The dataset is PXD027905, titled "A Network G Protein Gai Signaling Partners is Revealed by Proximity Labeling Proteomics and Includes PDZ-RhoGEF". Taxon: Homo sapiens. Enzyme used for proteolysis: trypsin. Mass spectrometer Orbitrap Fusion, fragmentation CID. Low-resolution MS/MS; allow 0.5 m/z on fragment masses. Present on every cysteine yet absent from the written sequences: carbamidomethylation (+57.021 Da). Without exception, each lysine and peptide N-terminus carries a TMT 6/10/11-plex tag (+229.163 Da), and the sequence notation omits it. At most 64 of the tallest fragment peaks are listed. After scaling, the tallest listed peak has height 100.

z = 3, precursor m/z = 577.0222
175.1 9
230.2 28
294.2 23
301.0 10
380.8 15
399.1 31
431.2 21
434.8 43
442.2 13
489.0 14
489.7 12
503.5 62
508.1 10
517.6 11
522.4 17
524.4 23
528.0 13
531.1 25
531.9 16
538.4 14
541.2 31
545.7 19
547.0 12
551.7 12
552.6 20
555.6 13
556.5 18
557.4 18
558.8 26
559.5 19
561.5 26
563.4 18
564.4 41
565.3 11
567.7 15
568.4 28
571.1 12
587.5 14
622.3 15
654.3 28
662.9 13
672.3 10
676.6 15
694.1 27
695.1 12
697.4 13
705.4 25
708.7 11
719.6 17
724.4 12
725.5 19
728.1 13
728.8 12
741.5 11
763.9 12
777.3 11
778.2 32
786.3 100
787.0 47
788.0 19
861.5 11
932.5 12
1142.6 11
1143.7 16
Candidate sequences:
  KPLAHYSSLVR, 0.99
Modifications: only the fixed ones | Elemental formula: C74[13C]8H135N19[15N]2O19 | Mass error: -0.3 ppm | Matched intensity: 28% | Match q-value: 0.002 | Protein: Next to BRCA1 gene 1 protein (NBR1, Q14596) | Neutral mass: 1728.045 Da | Order taken from the database: P2-L3
Interpreted peaks: y1+ (175.1), y5+ (561.5), y6+ (724.4), y7+ (861.5), y7++ (431.2), y8+ (932.5), y10+ (1142.6), b1+ (587.5), b1++ (294.2), b3++ (399.1), b4++ (434.8), b5++ (503.5), b8++ (672.3), b9++ (728.8), b10++ (778.2), b9-H2O++ (719.6), a1+ (559.5)